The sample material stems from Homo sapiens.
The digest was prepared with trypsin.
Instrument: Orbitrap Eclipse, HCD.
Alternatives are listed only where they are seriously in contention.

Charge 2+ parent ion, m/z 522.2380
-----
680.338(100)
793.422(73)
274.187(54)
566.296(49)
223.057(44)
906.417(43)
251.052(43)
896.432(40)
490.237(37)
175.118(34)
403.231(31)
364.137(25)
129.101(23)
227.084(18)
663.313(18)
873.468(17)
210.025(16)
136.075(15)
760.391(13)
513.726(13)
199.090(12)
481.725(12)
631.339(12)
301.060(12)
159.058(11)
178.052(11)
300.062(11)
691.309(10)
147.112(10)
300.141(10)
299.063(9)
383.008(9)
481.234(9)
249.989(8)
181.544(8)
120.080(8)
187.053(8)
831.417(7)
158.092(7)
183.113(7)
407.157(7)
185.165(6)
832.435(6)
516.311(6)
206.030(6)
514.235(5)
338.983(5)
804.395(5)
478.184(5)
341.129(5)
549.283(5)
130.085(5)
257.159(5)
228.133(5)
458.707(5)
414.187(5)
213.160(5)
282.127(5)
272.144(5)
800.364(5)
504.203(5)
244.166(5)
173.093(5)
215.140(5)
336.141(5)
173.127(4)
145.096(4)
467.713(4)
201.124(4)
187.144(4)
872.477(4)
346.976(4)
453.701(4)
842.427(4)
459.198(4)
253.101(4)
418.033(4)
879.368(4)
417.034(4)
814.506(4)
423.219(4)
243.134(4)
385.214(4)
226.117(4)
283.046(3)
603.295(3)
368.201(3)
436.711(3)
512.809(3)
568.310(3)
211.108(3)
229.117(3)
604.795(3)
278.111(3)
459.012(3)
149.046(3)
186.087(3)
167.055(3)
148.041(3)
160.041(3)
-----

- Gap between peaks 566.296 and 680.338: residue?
  They sit 114.042 apart, and that matches asparagine (N) (residue mass 114.043).

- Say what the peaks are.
  - 175.118: y1
- 274.187: y2
- 403.231: y3
- 566.296: y4
- 680.338: y5
- 793.422: y6
- 896.432: y7
- 251.052: b2
- 364.137: b3
- 478.184: b4
- 158.092: y1-NH3
- 257.159: y2-NH3
- 663.313: y5-NH3
- 187.053: b2-CH4SO
- 300.141: b3-CH4SO
- 223.057: a2
- 336.141: a3
- 490.237: precursor-CH4SO++
- 513.726: precursor-NH3++
- 201.124: int(EV-CO)
- 211.108: int(EV-H2O)
- 228.133: int(LN)
- 229.117: int(EV)
- 407.157: int(NYE)
- 136.075: imm(Y)

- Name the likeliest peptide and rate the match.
  M[+15.9949]CLNYEVR
Conf.: 0.99